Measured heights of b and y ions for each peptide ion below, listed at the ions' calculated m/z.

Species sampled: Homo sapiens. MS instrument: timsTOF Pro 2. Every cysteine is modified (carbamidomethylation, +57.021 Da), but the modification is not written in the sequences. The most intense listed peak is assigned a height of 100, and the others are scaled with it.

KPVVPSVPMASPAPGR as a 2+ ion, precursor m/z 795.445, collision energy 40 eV
325.223 36 b3
424.292 100 b4
707.445 54 b7
883.445 23 y9
982.514 29 y10
1069.546 21 y11
1166.599 38 y12
1265.667 18 y13

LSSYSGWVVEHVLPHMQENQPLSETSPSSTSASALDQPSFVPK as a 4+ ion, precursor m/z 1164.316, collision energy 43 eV
244.166 72 y2
337.697 100 y6^2
343.234 46 y3
577.334 88 y5
674.387 86 y6
781.352 52 b7
802.446 77 y7
859.933 58 y17^2
917.473 71 y8
1030.557 59 y9
1101.594 25 y10
1188.626 34 y11
1259.663 70 y12
1266.621 80 b22^2
1346.695 26 y13
1374.658 82 b24^2
1447.743 35 y14
1468.698 86 b26^2
1482.201 46 y28^2

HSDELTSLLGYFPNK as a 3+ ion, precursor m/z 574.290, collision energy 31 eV
340.125 27 b3
358.208 32 y3
469.168 35 b4
505.277 44 y4
582.252 44 b5
668.340 36 y5
683.299 19 b6
725.362 100 y6
770.332 50 b7
838.446 62 y7
883.416 15 b8
951.530 23 y8
996.500 13 b9
1038.562 21 y9

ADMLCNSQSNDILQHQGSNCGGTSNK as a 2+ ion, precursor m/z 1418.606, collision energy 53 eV
348.188 100 y3
723.309 62 y7
981.405 63 y10
1109.464 76 y11
1349.546 66 b12

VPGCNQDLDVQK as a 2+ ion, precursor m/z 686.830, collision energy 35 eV
374.240 68 y3
489.267 46 y4
602.351 63 y5
717.378 31 y6
771.309 100 b7
884.393 30 b8
999.420 25 b9
1098.488 40 b10
1119.510 30 y9
1176.531 60 y10
1273.584 49 y11

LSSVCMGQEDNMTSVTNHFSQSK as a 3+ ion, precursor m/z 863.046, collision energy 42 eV
288.155 43 b3
362.203 23 y3
387.224 64 b4
449.235 60 y4
474.730 58 y8^2
524.265 63 y9^2
547.254 26 b5
567.781 9 y10^2
596.304 51 y5
618.304 52 y11^2
678.295 33 b6
733.363 67 y6
740.846 44 y13^2
798.360 57 y14^2
847.406 70 y7
862.881 87 y15^2
863.375 25 b8
926.910 34 y16^2
948.453 58 y8
955.421 66 y17^2
1020.941 100 y18^2
1047.522 28 y9
1100.956 57 y19^2
1134.554 24 y10
1150.491 39 y20^2
1221.487 19 b11
1235.601 34 y11
1237.523 30 y22^2
1595.712 34 y14

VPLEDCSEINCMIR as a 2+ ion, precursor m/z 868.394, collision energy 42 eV
554.282 84 b5
693.317 100 y5
801.345 78 b7
806.401 25 y6
935.444 36 y7
1022.476 69 y8
1182.506 37 y9
1297.533 83 y10
1426.576 46 y11

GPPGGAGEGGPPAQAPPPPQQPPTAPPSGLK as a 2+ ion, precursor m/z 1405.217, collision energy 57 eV
598.356 84 y6
931.427 79 b12
964.546 42 y10
1002.464 90 b13
1130.522 51 b14
1201.560 100 b15
1298.612 13 b16